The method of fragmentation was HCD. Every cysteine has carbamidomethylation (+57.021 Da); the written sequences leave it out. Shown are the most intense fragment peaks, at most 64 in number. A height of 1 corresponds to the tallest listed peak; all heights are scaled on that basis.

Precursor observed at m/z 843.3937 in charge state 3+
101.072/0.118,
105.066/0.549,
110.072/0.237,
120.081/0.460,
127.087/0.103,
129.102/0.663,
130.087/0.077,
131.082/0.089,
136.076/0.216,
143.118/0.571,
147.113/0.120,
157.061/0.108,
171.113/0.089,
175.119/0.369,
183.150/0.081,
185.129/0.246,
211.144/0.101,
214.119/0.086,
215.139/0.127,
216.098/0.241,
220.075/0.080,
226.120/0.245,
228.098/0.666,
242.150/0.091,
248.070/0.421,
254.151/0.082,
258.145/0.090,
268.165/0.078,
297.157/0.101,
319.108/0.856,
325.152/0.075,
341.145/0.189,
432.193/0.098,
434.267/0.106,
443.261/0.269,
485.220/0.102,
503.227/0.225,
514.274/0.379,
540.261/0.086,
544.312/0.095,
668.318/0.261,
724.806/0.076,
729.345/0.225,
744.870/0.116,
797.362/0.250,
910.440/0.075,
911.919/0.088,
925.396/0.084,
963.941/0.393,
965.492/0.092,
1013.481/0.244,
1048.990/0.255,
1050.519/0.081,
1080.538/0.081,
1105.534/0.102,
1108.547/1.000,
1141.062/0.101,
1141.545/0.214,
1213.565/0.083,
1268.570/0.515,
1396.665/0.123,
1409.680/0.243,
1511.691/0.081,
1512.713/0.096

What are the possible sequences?
SCALAVSQEADKCPTLEQYAMR
Match probability: 99%

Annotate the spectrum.
imm Q = 101.072 | imm Y = 136.076 | internal AV-CO = 143.118 | internal AV = 171.113 | y1 = 175.119 | internal AL = 185.129 | internal TL = 215.139 | internal SQ = 216.098 | a2 = 220.075 | b2 = 248.070 | internal AVS = 258.145 | b3 = 319.108 | b4 = 432.193 | b5-H2O = 485.220 | b5 = 503.227 | y4 = 540.261 | y5 = 668.318 | y6 = 797.362 | y7 = 910.440 | y15-NH3^2 = 911.919 | y16^2 = 963.941 | y17^2 = 1013.481 | y18^2 = 1048.990 | y19^2 = 1105.534 | y9 = 1108.547 | y20^2 = 1141.062 | y10 = 1268.570 | y11 = 1396.665 | y12 = 1511.691

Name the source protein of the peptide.
T-complex protein 1 subunit epsilon (CCT5, P48643), residues 428 to 449.